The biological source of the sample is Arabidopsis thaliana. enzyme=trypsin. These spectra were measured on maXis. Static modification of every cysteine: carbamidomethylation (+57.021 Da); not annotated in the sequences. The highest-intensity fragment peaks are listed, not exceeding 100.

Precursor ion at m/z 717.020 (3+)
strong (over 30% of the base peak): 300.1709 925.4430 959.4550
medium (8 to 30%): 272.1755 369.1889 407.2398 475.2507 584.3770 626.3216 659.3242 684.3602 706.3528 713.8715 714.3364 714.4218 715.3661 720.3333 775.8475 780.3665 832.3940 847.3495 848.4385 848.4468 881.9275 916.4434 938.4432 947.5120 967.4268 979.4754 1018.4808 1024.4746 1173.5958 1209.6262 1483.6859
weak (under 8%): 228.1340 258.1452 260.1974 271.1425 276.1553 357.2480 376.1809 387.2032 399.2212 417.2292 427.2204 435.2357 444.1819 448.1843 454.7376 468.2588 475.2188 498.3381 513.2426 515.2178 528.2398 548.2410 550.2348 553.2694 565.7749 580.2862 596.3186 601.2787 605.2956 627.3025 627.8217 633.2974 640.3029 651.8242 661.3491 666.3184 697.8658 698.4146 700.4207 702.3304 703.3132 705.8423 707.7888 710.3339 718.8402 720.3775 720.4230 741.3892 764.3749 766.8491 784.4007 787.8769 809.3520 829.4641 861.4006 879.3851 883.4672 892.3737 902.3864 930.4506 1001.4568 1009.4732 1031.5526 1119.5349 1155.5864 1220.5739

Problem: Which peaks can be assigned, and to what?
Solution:
258.1452	y2-H2O
272.1755	a2
276.1553	y2
300.1709	b2
369.1889	b3-H2O
387.2032	b3
468.2588	b4-H2O
513.2426	EHFV internal
528.2398	y4
626.3216	b11-H2O++
766.8491	y14-H2O++
775.8475	y14++
809.3520	y7
832.3940	y15++
881.9275	y16++
916.4434	y17-H2O++
925.4430	y17++
967.4268	y9
1009.4732	y18-H2O++
1018.4808	y18++

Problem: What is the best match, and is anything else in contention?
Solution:
  IWSVLAEHFVSAGSHHDEK, 0.99
Probably mixed in: LPTDGTM[+15.9949]DPNILK/2 at m/z 715.86, with y2 260.1974, b4 427.2204, y5 584.3770, b8 847.3495, y10 1119.5349, y11 1220.5739